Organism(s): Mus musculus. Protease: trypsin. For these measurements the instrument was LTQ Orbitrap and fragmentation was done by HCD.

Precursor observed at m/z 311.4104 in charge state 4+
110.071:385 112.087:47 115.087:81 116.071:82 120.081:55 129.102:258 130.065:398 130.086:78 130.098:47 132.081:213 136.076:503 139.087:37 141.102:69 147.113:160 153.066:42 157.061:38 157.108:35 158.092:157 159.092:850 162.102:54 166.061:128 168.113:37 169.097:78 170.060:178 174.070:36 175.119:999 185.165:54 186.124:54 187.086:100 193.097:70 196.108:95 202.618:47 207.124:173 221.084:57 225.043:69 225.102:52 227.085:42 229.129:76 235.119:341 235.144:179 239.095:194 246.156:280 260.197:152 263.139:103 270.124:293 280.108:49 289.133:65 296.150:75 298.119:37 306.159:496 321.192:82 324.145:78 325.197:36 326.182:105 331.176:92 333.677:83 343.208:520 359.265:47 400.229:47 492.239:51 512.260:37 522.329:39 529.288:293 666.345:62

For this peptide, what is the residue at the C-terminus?
Arginine, written R.

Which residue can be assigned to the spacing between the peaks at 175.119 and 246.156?
The observed gap, 71.037, agrees with the residue mass of alanine (A), 71.037.

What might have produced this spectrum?
MKGYPHWPAR
Probability correct: 99%
Could also be: n/a

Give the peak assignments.
175.119 (y1), 159.092 (imm. W), 343.208 (y3), 136.076 (imm. Y), 110.071 (imm. H), 235.119 (int PH), 529.288 (y4), 246.156 (y2), 207.124 (int PH-CO), 158.092 (y1-NH3), 326.182 (y3-NH3), 333.677 (y5^2), 169.097 (int PA), 324.145 (int HW), 229.129 (y2-NH3), 296.150 (int HW-CO), 141.102 (int PA-CO), 666.345 (y5), 186.124 (int KG), 112.087 (imm. R-NH3), 512.260 (y4-NH3), 325.197 (y3-H2O), 157.108 (y1-H2O)

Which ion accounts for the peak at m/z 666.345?
The peak at m/z 666.345 comes from y5, that is, the last 5 residues (HWPAR), charge 1+.